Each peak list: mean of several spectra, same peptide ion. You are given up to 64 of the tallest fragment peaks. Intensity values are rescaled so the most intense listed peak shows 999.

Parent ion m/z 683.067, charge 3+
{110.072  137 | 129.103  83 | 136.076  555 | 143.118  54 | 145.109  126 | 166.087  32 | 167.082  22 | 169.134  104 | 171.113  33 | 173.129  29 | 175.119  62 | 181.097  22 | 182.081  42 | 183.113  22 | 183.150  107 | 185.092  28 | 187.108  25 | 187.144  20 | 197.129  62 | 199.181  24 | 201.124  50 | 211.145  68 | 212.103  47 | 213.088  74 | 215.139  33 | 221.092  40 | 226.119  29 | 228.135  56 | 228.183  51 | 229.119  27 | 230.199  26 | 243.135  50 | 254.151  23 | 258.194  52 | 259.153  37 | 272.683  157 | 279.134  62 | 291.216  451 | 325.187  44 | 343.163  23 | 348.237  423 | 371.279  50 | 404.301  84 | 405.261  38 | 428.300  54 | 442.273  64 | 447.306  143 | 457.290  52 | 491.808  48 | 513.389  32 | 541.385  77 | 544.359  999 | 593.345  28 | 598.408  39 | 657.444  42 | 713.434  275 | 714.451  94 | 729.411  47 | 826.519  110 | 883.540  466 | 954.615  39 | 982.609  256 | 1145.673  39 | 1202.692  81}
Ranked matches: {"[iTRAQ4plex]-ILGLGDLGVYGMGIPVGK[iTRAQ4plex]": "99%"}
Chemical formula: C89[13C]6H159N21[15N]2O24S
Calculated mass: 2046.1791 Da
Cleavages seen: 16 of 17
Residues the ladder does not order: M12-G13
Marked peaks: y4 (544.359); imm Y (136.076); b8 (883.540); y1 (291.216); y2 (348.237); b6 (713.434); b9 (982.609); y4^2 (272.683); y3 (447.306); whole tag (145.109); b7 (826.519); int(IP-CO) (183.150); int(PV-CO) (169.134); b11 (1202.692); b4 (541.385); int(IP) (211.145); int(PV) (197.129); int(GLG) (228.135); int(LG-CO) (143.118); b3 (428.300); b1 (258.194); int(DL-CO) (201.124); b2 (371.279); y5 (657.444); int(YG) (221.092); b10 (1145.673); b5 (598.408); a9 (954.615); int(LG) (171.113); a4 (513.389); int(DL) (229.119); a1 (230.199); int(GLGD) (343.163); int(PVG) (254.151)

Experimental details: The sample is from Plasmodium falciparum. MS/MS fragmentation: HCD.